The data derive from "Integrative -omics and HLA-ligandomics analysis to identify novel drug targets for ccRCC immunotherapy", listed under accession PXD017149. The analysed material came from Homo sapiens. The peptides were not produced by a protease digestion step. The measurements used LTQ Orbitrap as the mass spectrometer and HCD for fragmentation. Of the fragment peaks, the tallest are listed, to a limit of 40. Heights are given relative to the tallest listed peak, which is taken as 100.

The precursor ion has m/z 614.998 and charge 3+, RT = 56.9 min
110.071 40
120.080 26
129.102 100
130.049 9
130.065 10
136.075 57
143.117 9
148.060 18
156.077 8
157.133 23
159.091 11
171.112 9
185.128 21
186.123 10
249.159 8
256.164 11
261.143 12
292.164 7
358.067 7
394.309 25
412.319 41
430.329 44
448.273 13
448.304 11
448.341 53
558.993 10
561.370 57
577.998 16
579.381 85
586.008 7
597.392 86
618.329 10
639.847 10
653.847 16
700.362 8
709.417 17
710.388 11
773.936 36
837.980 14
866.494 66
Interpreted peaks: {"148.060": "y1 +E", "261.143": "y2 +L", "185.128": "b2 +LA", "256.164": "b3 +A", "653.847": "b12^2+", "710.388": "b13^2+ +I", "130.049": "y1-H2O", "157.133": "a2", "110.071": "imm(H)", "136.075": "imm(Y)"}
Rank 1: LAAVYKALSDHHIYLE [0.90]
PTMs: none; Molecular formula: C86H131N21O24; Monoisotopic mass: 1841.9676 Da; Explained intensity: 21%; Bond coverage: 6 of 15; From protein: Fructose-bisphosphate aldolase A (ALDOA, P04075); Residues: 210-225; Observed mass: 1841.972 Da; Residues the ladder does not order: L1-A2, V4-H12